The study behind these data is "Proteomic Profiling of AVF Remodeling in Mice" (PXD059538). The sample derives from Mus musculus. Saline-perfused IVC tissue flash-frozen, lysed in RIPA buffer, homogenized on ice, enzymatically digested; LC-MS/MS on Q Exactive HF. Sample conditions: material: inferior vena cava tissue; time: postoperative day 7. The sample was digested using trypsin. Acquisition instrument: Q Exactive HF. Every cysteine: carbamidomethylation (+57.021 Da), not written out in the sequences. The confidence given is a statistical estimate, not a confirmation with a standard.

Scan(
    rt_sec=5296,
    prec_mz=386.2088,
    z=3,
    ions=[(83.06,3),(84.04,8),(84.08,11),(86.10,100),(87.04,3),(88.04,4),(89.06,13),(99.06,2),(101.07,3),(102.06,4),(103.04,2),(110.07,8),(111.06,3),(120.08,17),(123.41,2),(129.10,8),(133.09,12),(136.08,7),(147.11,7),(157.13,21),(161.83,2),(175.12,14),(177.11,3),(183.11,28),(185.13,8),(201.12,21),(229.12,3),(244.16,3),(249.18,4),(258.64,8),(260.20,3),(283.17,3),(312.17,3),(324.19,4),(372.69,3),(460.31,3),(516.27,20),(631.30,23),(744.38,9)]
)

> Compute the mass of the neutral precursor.
Applying (m/z − 1.00728) × 3 yields 1155.605 Da.

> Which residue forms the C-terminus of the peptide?
R, that is, arginine.

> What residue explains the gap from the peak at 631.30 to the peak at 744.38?
The two peaks differ by 113.08; this matches leucine or isoleucine (L/I), residue mass 113.08.

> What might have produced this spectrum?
{"EVLALDGFHR": 0.99}

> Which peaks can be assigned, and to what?
y1 = 175.12; y2 = 312.17; y4 = 516.27; y4++ = 258.64; y5 = 631.30; y6 = 744.38; y6++ = 372.69; b2 = 229.12; b3-H2O = 324.19; a1 = 102.06; a2 = 201.12; internal-LA-CO = 157.13; internal-LA = 185.13; immonium E-H2O = 84.04; immonium L/I = 86.10; immonium D = 88.04; immonium H = 110.07; immonium F = 120.08

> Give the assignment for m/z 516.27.
mz=516.27; ion=y4; description=the last 4 residues (GFHR), charge 1+

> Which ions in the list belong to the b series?
b2.

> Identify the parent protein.
Protein unc-13 homolog D (Unc13d, B2RUP2), residues 577 to 586.